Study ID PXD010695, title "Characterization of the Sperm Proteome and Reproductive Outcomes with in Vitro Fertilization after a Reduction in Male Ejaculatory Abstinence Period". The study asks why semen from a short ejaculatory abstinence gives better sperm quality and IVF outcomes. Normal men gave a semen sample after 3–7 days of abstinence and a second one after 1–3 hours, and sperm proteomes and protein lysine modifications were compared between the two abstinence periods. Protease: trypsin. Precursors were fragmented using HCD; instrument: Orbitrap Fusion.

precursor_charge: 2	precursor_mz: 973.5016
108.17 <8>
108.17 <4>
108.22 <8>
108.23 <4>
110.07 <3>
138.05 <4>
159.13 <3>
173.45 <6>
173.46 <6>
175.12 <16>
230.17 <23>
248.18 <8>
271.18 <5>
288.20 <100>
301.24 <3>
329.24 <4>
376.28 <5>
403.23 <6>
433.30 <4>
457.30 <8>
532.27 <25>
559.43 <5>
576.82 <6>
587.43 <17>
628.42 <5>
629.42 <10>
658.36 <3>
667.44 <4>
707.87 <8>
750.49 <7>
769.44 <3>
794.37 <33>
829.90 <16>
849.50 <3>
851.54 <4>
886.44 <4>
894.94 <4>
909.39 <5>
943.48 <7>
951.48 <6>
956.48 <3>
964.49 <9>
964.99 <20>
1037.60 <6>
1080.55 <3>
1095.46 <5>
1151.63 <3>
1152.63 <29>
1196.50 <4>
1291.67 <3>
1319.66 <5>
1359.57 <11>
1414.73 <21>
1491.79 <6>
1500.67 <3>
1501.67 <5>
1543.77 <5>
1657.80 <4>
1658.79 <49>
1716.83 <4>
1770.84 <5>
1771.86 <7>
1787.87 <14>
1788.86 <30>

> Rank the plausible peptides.
[+229.1629]-K[+229.1629]YTGEDFDEDLR, 99%

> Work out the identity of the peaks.
175.12 = y1; 230.17 = tag ion; 271.18 = y2-NH3; 288.20 = y2; 403.23 = y3; 532.27 = y4; 559.43 = a1; 576.82 = b6(2+); 587.43 = b1; 707.87 = b8(2+); 750.49 = b2; 794.37 = y6; 829.90 = b10(2+); 851.54 = b3; 886.44 = b11(2+); 909.39 = y7; 964.49 = prec-H2O(2+); 964.99 = prec-NH3(2+); 1037.60 = b5; 1095.46 = y9; 1152.63 = b6; 1196.50 = y10; 1359.57 = y11; 1414.73 = b8; 1543.77 = b9; 1658.79 = b10

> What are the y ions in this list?
y1, y2, y3, y4, y6, y7, y9, y10 and y11.